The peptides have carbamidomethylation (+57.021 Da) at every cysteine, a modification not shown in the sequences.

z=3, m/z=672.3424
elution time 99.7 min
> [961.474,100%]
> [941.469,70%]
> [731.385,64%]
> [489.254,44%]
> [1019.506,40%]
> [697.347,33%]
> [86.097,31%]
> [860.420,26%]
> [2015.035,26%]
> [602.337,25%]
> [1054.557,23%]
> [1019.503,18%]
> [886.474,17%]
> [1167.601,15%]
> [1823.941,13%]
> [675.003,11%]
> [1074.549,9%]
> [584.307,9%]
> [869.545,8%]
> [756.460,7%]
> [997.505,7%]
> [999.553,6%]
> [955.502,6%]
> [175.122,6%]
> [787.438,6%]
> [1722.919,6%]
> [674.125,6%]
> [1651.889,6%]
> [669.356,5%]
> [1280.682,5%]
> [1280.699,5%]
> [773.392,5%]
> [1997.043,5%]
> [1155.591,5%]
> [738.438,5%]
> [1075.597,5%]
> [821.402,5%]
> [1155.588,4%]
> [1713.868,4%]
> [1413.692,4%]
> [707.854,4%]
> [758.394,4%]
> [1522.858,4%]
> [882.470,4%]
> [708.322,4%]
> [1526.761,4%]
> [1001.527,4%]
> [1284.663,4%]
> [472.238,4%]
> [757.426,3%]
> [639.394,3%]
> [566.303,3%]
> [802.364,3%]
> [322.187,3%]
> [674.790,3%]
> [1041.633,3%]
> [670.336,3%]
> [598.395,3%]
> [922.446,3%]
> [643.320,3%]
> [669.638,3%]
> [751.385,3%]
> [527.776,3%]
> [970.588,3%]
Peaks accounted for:
mz,ion
175.122,y1
489.254,y3
602.337,y4
731.385,y5
860.420,y6
961.474,y7
1074.549,y8
322.187,b3
566.303,b5
697.347,b6
941.469,b8
1054.557,b9
527.776,b9²⁺
1155.591,b10
1284.663,b11
1413.692,b12
1526.761,b13
472.238,y3-NH3
669.356,a6
86.097,immonium L/I
Peptide matches:
- LAHPFMPFITEEIWQR (confidence 0.99)
Formula: C96H139N23O23S | Calculated monoisotopic mass: 2014.0135 Da | Matched intensity: 60% | Precursor neutral mass: 2014.005 Da

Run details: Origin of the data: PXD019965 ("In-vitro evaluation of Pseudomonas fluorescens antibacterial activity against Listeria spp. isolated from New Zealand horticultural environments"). Sample from Pseudomonas fluorescens. Experimental condition: material: cells; medium: BHI broth; time: 24 h growth; extract: whole-cell lysate, tryptic digest. Peptides were produced with trypsin as the protease. Recorded on TripleTOF 6600.